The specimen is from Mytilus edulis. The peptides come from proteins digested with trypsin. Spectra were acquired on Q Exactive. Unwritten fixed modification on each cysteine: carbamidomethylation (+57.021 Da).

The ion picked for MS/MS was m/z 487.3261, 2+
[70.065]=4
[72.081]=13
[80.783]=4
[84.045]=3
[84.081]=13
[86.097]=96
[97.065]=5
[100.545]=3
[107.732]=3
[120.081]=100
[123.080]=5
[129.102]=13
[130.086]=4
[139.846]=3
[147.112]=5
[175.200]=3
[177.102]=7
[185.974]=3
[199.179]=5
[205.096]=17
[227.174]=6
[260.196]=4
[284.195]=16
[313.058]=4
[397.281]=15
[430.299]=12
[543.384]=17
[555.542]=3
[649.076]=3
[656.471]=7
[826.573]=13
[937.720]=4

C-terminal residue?
Residue: lysine (K).

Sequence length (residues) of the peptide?
It has 9 residues.

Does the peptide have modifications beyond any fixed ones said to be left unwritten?
None.

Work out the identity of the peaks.
147.112: y1+ +K, 260.196: y2+ +I, 430.299: y4+ +GL, 543.384: y5+ +I, 656.471: y6+ +L, 826.573: y8+ +GL, 205.096: b2+ +FG, 129.102: y1-H2O+, 130.086: y1-NH3+, 177.102: a2+, 199.179: internal LL-CO, 227.174: internal LL, 284.195: internal GLL, 397.281: internal GLLI, 84.081: K-NH3 immonium, 86.097: L/I immonium, 120.081: F immonium

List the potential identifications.
FGLLIGLIK
Reliability: 99%
Runners-up: n/a

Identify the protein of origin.
NBEA (MEDL_22140, A0A8S3RH47), residues 31 to 39.